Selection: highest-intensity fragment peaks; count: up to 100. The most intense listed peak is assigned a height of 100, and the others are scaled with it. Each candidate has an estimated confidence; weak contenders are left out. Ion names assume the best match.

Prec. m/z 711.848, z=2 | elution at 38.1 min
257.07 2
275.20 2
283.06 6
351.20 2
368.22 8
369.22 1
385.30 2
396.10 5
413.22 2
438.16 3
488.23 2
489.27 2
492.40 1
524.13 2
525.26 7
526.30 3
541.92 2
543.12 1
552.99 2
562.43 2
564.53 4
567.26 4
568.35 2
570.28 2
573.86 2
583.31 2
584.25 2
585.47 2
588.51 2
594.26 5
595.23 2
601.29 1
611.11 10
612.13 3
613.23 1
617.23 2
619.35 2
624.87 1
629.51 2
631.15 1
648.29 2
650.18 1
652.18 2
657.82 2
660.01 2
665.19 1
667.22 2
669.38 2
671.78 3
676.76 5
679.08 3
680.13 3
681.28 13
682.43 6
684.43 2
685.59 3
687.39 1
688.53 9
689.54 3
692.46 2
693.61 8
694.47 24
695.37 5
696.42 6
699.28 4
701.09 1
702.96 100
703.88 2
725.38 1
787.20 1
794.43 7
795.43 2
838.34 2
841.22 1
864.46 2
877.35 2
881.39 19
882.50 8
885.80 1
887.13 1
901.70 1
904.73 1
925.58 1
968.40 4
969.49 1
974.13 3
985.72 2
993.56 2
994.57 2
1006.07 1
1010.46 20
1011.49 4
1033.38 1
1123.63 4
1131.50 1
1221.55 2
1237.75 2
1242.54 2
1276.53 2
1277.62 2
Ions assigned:
438.16	y3 +YQK
567.26	y4 +E
681.28	y5 +N
794.43	y6 +L
881.39	y7 +S
1010.46	y8 +E
1123.63	y9 +I
562.43	y9++
1276.53	b11
283.06	b3-NH3
396.10	b4-NH3
525.26	b5-NH3
968.40	b9-NH3
702.96	prec-H2O++
526.30	b5-NH3 13C
568.35	y4 13C
682.43	y5 13C
795.43	y6 13C
882.50	y7 13C
969.49	b9-NH3 13C
1011.49	y8 13C
First choice: QGNIESLNEYQK
Estimated confidence: secure
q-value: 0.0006

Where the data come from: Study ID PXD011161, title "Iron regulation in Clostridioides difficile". Species: Clostridioides difficile 050-P50-2011. The sample: material: cells (cytoplasmic proteome); genotype: wild type; treatment: low iron; dose: 0.2 µM iron; time: exponential growth phase; medium: Clostridium difficile minimal medium (CDMM). Proteolytic enzyme: trypsin. The instrument in this experiment was LTQ Orbitrap Elite; ions were fragmented by CID. The fragment scans are low resolution (about ±0.5 m/z).